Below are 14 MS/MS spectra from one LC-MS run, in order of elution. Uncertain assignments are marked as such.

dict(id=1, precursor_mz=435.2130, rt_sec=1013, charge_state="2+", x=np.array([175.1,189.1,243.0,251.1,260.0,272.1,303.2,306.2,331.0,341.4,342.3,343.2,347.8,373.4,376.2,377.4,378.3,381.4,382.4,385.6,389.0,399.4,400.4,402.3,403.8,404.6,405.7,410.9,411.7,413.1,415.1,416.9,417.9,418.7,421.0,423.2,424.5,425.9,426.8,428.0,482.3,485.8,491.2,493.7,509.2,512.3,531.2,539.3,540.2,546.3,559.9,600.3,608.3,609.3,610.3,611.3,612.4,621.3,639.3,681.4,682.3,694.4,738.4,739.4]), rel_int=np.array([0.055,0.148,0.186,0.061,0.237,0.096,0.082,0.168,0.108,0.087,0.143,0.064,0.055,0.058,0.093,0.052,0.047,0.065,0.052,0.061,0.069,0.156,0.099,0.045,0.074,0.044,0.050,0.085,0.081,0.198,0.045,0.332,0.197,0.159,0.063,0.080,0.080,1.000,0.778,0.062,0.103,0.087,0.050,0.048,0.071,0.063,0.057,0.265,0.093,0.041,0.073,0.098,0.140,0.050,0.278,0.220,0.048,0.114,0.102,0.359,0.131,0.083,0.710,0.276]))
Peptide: MGAAYGTAK
Certainty: 75%
Lower-ranked matches: anything else 25%
What each peak is: 376.2 (y4), 539.3 (y5 +Y), 610.3 (y6 +A), 681.4 (y7 +A), 341.4 (y7 2+), 738.4 (y8 +G), 189.1 (b2 +MG), 260.0 (b3 +A), 331.0 (b4 +A), 425.9 (precursor-H2O 2+), 540.2 (y5 M+1), 682.3 (y7 M+1), 739.4 (y8 M+1)

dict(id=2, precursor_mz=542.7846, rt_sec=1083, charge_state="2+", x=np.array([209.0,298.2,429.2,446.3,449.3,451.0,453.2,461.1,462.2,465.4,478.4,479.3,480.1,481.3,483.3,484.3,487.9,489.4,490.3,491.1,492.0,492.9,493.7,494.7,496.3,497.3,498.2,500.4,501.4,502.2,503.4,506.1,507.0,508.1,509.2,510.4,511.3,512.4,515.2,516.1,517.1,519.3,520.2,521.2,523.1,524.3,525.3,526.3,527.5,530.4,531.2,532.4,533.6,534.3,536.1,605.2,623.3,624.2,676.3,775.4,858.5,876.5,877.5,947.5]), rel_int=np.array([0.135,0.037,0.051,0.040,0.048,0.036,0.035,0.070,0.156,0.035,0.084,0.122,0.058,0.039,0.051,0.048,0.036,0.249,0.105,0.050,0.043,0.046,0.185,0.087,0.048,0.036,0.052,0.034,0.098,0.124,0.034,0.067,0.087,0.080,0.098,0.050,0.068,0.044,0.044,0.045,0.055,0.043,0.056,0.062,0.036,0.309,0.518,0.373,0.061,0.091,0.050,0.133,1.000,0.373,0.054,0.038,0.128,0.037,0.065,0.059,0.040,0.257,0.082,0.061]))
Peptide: HATVVDSVEK
Certainty: 90%
Monoisotopic mass: 1083.5560 Da
Intensity explained: 30%
What each peak is: 462.2 (y4), 676.3 (y6 +VD), 775.4 (y7 +V), 876.5 (y8 +T), 947.5 (y9 +A), 209.0 (b2 +HA), 623.3 (b6), 858.5 (y8-H2O), 605.2 (b6-H2O), 533.6 (precursor-H2O 2+), 624.2 (b6 M+1), 877.5 (y8 M+1)

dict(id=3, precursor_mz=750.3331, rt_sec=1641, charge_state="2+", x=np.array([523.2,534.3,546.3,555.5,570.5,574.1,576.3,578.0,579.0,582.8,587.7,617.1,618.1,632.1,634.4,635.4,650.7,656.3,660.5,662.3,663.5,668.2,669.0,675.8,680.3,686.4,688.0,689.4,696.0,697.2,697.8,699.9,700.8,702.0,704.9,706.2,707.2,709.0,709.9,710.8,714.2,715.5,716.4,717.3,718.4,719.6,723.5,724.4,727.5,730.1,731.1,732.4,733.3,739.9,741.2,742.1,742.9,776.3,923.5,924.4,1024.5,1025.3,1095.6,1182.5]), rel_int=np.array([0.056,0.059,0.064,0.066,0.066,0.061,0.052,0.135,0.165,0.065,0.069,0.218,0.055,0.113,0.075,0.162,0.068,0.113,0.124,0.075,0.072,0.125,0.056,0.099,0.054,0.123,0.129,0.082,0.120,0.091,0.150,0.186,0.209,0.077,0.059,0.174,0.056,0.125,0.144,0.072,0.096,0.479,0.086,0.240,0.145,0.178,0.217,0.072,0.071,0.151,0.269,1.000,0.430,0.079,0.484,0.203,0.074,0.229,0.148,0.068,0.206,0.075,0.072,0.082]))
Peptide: TSESATFNQETER
Certainty: 99%
Monoisotopic mass: 1498.6536 Da
Intensity explained: 21%
What each peak is: 534.3 (y4), 662.3 (y5 +Q), 776.3 (y6 +N), 923.5 (y7 +F), 1024.5 (y8 +T), 1182.5 (y10 +SA), 656.3 (y11 2+ +E), 699.9 (y12 2+ +S), 706.2 (b7-H2O), 741.2 (precursor-H2O 2+), 707.2 (b7-H2O M+1), 924.4 (y7 M+1), 1025.3 (y8 M+1)

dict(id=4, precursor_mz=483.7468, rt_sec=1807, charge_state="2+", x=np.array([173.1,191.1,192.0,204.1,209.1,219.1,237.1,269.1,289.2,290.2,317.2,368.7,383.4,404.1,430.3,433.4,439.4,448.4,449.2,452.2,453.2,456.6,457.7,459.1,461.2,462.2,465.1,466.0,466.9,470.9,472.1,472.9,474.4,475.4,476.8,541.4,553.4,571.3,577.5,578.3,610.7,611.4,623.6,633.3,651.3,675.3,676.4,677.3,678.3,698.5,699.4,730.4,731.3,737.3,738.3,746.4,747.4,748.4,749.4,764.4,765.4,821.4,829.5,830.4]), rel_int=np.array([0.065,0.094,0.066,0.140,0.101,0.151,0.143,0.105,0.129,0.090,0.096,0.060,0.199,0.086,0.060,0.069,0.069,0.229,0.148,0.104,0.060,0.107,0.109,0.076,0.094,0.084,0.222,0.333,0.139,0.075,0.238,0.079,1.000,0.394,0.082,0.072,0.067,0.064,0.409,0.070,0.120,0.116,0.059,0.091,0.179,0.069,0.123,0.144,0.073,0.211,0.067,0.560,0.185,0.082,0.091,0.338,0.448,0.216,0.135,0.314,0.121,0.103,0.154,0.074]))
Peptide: unknown

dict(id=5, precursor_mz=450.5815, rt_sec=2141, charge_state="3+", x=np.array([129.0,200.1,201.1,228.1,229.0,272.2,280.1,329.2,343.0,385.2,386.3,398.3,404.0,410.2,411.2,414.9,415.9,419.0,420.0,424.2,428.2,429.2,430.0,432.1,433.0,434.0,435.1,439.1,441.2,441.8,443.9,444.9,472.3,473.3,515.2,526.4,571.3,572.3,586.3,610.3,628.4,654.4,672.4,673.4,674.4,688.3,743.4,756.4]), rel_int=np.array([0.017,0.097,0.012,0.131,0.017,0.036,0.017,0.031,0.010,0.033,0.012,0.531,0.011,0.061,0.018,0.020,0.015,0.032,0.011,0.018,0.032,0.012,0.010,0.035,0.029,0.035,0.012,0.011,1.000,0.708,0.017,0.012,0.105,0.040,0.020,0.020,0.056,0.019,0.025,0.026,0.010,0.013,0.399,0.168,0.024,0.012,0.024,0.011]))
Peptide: not identified

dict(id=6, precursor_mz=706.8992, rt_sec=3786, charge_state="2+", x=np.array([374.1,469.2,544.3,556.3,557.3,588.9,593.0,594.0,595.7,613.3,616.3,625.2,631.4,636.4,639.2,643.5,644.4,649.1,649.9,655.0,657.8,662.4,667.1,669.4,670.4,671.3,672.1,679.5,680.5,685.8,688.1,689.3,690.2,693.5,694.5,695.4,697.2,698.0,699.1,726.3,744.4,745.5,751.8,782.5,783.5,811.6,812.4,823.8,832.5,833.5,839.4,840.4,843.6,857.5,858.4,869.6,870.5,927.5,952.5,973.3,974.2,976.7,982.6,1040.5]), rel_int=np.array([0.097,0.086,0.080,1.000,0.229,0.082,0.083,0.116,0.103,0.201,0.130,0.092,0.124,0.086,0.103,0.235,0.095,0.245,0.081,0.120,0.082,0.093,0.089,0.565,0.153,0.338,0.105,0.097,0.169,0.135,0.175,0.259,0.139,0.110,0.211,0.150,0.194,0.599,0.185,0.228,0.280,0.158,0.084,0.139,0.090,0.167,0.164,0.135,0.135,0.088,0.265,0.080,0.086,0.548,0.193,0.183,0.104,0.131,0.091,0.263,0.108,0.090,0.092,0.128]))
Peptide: VMAEISLLPANVR
Certainty: 98%
Monoisotopic mass: 1411.7857 Da
Intensity explained: 43%
What each peak is: 556.3 (y5), 669.4 (y6 +L), 782.5 (y7 +L), 869.6 (y8 +S), 982.6 (y9 +I), 544.3 (b5), 744.4 (b7 +SL), 857.5 (b8 +L), 613.3 (b6-H2O), 726.3 (b7-H2O), 698.0 (precursor-H2O 2+), 557.3 (y5 M+1), 670.4 (y6 M+1), 745.5 (b7 M+1), 783.5 (y7 M+1), 858.4 (b8 M+1), 870.5 (y8 M+1)

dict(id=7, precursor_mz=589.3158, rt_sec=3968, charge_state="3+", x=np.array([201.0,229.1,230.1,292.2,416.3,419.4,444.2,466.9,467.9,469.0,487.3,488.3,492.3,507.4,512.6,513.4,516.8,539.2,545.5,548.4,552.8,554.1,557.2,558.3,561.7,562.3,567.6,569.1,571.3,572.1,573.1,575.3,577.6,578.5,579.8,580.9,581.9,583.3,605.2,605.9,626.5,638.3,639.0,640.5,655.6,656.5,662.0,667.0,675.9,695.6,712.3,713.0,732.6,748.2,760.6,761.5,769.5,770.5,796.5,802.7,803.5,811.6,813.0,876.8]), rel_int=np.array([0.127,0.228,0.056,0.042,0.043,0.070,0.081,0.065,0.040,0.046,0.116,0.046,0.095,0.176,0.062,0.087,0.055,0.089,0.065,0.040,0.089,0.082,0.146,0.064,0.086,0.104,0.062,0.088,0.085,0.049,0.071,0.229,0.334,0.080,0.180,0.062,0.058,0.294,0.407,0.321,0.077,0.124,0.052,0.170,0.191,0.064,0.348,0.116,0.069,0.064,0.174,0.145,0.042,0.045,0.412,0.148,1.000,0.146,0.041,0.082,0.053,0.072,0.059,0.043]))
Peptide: DLNTLSWVHNVALQR
Certainty: 99%
Monoisotopic mass: 1764.9271 Da
Intensity explained: 52%
What each peak is: 487.3 (y4), 419.4 (y7 2+ +HNV), 469.0 (y8 2+ +V), 561.7 (y9 2+ +W), 605.2 (y10 2+ +S), 662.0 (y11 2+ +L), 712.3 (y12 2+ +T), 769.5 (y13 2+ +N), 513.4 (y13 3+), 229.1 (b2 +DL), 444.2 (b4 +NT), 557.2 (b5 +L), 640.5 (b11 2+), 675.9 (b12 2+ +A), 732.6 (b13 2+ +L), 796.5 (b14 2+ +Q), 760.6 (y13-H2O 2+), 539.2 (b5-H2O), 667.0 (b12-H2O 2+), 201.0 (a2), 583.3 (precursor-H2O 3+), 488.3 (y4 M+1), 558.3 (b5 M+1)

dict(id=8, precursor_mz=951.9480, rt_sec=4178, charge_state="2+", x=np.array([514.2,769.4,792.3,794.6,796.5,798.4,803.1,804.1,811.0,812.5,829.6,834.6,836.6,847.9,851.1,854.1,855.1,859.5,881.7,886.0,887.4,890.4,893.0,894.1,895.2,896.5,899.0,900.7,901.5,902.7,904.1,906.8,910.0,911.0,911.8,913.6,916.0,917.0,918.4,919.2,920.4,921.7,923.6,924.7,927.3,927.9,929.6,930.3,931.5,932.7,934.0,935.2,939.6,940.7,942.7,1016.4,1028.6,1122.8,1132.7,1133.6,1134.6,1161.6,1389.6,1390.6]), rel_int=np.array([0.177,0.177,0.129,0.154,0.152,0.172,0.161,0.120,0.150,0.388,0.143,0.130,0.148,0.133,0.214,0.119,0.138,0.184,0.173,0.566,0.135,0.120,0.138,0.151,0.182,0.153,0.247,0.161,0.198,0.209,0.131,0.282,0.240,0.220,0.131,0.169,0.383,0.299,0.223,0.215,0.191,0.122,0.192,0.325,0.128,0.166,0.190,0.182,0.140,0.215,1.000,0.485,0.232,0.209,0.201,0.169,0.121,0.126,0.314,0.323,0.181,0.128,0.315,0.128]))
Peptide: unidentified

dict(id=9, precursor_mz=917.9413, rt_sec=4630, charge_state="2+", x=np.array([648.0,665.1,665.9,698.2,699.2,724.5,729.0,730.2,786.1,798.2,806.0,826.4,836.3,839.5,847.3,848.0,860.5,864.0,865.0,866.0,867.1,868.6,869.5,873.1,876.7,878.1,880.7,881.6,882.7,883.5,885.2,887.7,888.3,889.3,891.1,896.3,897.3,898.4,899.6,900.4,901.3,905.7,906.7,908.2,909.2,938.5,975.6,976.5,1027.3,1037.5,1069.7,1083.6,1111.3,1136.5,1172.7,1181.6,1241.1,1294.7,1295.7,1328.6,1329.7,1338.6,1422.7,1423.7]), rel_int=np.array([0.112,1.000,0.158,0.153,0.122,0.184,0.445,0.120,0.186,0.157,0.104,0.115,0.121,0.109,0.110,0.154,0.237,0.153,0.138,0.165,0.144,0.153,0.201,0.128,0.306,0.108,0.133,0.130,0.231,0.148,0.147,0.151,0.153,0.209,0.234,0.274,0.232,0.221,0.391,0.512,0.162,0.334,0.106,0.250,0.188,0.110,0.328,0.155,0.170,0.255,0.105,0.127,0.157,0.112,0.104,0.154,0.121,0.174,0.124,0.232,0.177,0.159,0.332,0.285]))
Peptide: [Gln->pyro-Glu]-QTFHSDVVVDLIC[Carbamidomethyl]YR
Certainty: 75%
Lower-ranked matches: anything else 25%
What each peak is: 724.5 (y5), 839.5 (y6 +D), 938.5 (y7 +V), 1037.5 (y8 +V), 1136.5 (y9 +V), 1338.6 (y11 +SD), 798.2 (b7)

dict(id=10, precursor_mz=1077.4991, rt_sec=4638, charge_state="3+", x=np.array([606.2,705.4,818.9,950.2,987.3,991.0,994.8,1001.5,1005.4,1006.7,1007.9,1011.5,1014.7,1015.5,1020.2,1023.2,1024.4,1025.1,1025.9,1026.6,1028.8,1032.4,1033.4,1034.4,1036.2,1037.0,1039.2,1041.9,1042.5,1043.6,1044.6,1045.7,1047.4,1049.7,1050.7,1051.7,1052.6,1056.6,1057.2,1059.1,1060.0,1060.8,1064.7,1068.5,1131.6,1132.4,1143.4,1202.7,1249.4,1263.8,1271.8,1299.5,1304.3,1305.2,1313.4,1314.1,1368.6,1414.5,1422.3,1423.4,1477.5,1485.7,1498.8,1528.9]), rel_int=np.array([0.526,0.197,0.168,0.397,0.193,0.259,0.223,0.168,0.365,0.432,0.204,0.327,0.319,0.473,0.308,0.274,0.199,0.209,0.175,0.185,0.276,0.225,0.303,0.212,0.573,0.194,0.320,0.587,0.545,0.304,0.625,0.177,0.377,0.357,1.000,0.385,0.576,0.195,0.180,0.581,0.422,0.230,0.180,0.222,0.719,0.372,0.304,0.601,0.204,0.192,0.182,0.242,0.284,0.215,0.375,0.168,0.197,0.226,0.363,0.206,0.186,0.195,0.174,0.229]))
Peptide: SFPVTHPDEYSLYFANC[Carbamidomethyl]APESLVSMNVR
Certainty: 90%
Monoisotopic mass: 3229.4849 Da
Intensity explained: 25%
What each peak is: 606.2 (y5), 705.4 (y6 +V), 1131.6 (y10), 1202.7 (y11 +A), 1498.8 (y26 2+), 1050.7 (b18 2+), 1263.8 (b22 2+), 1313.4 (b23 2+ +V), 1422.3 (b25 2+ +SM), 1528.9 (b27 2+ +NV), 1304.3 (b23-H2O 2+), 1132.4 (y10 M+1)

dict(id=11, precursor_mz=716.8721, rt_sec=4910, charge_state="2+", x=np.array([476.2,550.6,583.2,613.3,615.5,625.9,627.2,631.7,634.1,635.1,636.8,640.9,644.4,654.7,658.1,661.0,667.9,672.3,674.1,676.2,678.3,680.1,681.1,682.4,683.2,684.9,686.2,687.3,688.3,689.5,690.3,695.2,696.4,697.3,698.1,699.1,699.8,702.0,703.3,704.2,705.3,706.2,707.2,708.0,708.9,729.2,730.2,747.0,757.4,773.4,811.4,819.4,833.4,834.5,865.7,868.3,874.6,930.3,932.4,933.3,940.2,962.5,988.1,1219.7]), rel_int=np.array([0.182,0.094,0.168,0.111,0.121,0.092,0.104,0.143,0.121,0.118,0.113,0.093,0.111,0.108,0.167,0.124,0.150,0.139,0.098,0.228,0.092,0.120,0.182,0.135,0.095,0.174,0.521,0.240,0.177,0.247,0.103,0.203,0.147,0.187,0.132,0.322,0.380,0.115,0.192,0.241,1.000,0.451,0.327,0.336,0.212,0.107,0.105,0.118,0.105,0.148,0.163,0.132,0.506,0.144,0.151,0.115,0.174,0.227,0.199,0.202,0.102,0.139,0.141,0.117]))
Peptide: WGNIEFPLPFGR
Certainty: 40%
Lower-ranked matches: WGNLEFPLPFGR 40%; anything else 20%
Leucine and isoleucine cannot be told apart here.
What each peak is (best match): 476.2 (y4), 686.2 (y6 +PL), 833.4 (y7 +F), 962.5 (y8 +E), 583.2 (b5-NH3), 729.2 (b6-H2O), 708.0 (precursor-H2O 2+), 687.3 (y6 M+1), 834.5 (y7 M+1)

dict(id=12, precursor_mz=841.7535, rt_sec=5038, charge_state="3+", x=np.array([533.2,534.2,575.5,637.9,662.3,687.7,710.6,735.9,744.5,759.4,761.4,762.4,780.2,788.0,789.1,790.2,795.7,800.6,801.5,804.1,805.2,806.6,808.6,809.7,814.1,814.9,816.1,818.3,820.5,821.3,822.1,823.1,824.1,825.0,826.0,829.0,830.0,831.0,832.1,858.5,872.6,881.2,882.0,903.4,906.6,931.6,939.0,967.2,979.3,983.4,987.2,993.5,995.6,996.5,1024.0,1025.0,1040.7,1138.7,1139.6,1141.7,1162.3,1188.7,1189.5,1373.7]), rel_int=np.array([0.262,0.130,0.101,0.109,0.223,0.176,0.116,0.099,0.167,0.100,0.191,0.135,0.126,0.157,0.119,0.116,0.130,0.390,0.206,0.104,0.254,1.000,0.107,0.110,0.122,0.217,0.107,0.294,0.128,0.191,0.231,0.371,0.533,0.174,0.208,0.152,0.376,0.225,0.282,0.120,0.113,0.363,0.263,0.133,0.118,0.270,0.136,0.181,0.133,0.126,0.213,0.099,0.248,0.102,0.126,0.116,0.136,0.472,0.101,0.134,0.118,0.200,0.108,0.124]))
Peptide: not identified

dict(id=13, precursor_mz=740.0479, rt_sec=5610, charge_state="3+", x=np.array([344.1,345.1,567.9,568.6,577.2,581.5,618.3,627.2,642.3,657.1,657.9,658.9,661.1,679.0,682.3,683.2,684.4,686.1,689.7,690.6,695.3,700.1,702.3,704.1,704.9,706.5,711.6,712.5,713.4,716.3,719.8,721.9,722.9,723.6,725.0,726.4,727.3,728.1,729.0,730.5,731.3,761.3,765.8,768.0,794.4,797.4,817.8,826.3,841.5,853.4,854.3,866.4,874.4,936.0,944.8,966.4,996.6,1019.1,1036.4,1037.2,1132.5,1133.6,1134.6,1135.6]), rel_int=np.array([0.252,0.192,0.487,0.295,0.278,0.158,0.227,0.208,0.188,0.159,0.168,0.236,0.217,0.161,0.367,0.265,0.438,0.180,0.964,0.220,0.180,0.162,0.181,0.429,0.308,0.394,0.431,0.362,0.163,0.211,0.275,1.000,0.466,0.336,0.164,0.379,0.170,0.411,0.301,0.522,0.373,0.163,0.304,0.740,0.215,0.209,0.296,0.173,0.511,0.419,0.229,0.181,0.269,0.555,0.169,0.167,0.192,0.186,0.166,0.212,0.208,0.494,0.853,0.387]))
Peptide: DQDLLVLPTDAALFEDPAFK
Certainty: 90%
Monoisotopic mass: 2217.1205 Da
Intensity explained: 21%
What each peak is: 577.2 (y5), 706.5 (y6 +E), 853.4 (y7 +F), 966.4 (y8 +L), 711.6 (y13 2+), 768.0 (y14 2+ +L), 817.8 (y15 2+ +V), 874.4 (y16 2+ +L), 684.4 (b6), 797.4 (b7 +L), 627.2 (b12 2+), 1036.4 (b19 2+), 854.3 (y7 M+1)

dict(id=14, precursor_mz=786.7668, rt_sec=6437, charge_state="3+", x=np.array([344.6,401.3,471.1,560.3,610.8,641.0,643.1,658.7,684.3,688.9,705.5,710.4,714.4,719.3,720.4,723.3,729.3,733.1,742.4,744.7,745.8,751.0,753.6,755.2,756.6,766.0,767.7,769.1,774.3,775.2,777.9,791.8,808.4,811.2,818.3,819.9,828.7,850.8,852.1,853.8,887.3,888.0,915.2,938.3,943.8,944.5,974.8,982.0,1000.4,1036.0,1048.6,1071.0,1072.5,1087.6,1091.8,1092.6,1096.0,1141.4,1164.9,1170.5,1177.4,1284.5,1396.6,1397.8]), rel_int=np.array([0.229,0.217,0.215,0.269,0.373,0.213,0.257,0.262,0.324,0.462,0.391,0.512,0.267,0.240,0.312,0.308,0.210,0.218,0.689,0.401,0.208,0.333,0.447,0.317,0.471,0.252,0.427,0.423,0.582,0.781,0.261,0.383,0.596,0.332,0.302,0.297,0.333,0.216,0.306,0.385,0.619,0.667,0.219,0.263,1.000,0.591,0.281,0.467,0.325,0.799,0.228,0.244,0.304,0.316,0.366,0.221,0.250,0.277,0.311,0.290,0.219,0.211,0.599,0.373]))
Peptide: PATPTIIGALLGLGTQMYSNALR
Certainty: 90%
Monoisotopic mass: 2357.2777 Da
Intensity explained: 19%
What each peak is: 560.3 (y5), 723.3 (y6 +Y), 769.1 (y14 2+), 1096.0 (y21 2+), 1048.6 (b11), 688.9 (b15 2+), 818.3 (b17 2+ +QM), 943.8 (b19 2+ +YS), 1000.4 (b20 2+ +N), 1036.0 (b21 2+ +A)

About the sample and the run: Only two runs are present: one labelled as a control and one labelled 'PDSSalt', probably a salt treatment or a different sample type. Enzyme used for proteolysis: trypsin. Fragmentation was carried out by CID. Fragment masses are of low resolution, good to about 0.5 m/z.